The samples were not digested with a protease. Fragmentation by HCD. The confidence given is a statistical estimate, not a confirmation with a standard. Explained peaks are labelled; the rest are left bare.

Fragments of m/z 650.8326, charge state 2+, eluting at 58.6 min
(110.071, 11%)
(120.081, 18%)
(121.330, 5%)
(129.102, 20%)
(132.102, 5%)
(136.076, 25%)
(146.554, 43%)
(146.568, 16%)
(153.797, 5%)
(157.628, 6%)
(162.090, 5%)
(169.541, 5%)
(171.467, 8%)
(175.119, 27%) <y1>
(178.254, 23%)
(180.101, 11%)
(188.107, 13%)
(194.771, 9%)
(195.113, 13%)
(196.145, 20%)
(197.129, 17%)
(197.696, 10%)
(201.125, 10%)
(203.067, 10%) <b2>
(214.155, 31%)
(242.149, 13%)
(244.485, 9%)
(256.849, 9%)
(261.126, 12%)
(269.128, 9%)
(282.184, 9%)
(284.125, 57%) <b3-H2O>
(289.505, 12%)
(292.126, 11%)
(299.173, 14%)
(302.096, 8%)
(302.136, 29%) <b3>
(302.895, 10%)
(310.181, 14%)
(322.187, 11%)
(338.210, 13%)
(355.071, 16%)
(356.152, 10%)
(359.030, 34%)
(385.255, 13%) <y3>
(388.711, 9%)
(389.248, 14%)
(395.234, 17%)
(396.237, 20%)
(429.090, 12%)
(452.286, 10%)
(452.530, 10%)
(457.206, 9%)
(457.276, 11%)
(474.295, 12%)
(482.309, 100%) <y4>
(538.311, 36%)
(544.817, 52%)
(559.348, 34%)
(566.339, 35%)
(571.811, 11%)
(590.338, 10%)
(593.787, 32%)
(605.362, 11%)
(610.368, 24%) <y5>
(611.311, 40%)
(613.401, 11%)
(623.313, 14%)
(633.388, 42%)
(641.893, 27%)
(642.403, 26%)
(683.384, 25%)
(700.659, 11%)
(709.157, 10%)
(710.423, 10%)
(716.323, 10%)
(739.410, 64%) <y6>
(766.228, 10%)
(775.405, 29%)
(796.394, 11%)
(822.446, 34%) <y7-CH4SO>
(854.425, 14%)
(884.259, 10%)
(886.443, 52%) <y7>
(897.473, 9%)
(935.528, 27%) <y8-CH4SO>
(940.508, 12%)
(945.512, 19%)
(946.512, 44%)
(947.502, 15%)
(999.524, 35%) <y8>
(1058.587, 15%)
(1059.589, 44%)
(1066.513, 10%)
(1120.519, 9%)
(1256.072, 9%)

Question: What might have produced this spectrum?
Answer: DSVLM[+15.9949]EQPPLR
ID confidence: 0.99

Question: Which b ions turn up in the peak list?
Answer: b2 and b3.

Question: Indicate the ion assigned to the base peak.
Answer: m/z 482.309, ion y4, the last 4 residues (PPLR), charge 1+.

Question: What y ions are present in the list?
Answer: y1, y3, y4, y5, y6, y7 and y8.

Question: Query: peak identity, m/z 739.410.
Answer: Ion: y6. m/z: 739.410. Corresponds to the last 6 residues (EQPPLR), charge 1+.